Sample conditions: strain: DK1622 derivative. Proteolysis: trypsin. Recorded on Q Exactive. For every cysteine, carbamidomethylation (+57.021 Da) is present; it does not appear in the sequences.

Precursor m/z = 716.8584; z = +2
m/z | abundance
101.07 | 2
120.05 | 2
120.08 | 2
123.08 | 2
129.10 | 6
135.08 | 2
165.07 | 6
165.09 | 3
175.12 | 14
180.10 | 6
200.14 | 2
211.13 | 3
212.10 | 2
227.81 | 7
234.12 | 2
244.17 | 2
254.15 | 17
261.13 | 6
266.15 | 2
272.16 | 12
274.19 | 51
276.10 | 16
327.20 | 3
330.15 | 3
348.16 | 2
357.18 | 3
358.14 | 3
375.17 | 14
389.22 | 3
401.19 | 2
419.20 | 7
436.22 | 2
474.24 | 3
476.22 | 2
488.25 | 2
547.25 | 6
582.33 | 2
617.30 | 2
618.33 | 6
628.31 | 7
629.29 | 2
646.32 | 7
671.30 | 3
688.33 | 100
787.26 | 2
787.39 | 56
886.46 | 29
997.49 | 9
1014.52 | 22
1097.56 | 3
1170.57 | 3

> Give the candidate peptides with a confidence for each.
ASLM(ox)QVVPSDDVR (prob. 99%)

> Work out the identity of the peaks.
[(175.12, "y1 +R"), (274.19, "y2 +V"), (389.22, "y3 +D"), (688.33, "y6 +PSD"), (787.39, "y7 +V"), (886.46, "y8 +V"), (1014.52, "y9 +Q"), (272.16, "b3 +ASL"), (419.20, "b4 +M(ox)"), (547.25, "b5 +Q"), (646.32, "b6 +V"), (671.30, "y6-17"), (997.49, "y9-17"), (1097.56, "y10-64"), (254.15, "b3-18"), (401.19, "b4-18"), (582.33, "b6-64"), (628.31, "b6-18"), (629.29, "b6-17"), (244.17, "a3"), (261.13, "internal LM(ox)"), (276.10, "internal M(ox)Q"), (327.20, "internal QVV"), (330.15, "internal SLM(ox)-18"), (348.16, "internal SLM(ox)"), (375.17, "internal M(ox)QV"), (474.24, "internal M(ox)QVV"), (476.22, "internal SLM(ox)Q"), (488.25, "internal LM(ox)QV"), (101.07, "imm. Q")]

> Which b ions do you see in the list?
b3, b4, b5 and b6.

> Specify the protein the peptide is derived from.
Outer membrane beta-barrel domain-containing protein (MXAN_2539, Q1D9B5), residues 134 to 146.

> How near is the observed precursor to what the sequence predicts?
Calculation gives m/z 716.8587, hence an error of -0.4 ppm.